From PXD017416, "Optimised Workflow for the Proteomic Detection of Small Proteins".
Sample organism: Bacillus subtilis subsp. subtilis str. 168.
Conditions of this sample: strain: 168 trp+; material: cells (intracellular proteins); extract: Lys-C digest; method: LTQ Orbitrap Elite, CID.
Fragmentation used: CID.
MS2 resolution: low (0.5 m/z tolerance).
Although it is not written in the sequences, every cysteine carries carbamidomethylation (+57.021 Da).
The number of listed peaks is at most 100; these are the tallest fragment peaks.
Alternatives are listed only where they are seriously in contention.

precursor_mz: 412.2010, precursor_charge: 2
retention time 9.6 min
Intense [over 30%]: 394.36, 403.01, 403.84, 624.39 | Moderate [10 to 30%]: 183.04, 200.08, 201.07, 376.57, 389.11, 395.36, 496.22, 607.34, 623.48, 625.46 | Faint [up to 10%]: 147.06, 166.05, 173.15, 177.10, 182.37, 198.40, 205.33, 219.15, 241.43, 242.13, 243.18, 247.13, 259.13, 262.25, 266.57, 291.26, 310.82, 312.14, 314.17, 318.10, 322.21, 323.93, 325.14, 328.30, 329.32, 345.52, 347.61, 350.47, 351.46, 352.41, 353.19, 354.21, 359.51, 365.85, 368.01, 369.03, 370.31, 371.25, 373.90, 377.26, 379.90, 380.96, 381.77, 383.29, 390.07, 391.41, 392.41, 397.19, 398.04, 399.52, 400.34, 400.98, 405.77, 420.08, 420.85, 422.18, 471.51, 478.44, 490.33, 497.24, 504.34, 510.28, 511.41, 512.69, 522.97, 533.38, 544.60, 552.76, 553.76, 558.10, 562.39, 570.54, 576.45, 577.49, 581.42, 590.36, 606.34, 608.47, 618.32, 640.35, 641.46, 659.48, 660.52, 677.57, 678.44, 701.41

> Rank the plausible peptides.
{"AQQSFDK": "95%"}

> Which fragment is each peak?
147.06 -> y1 +K; 262.25 -> y2 +D; 496.22 -> y4 +SF; 624.39 -> y5 +Q; 376.57 -> y6(2+) +Q; 200.08 -> b2 +AQ; 607.34 -> y5-NH3; 183.04 -> b2-NH3; 397.19 -> b4-H2O; 403.01 -> prec-H2O(2+); 497.24 -> y4+i; 608.47 -> y5-NH3+i; 625.46 -> y5+i

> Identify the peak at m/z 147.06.
m/z 147.06 is y1: the last residue (K), charge 1+.

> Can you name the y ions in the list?
y1, y2, y4, y5 and y6.

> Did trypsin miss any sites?
No missed cleavages.

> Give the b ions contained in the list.
b2.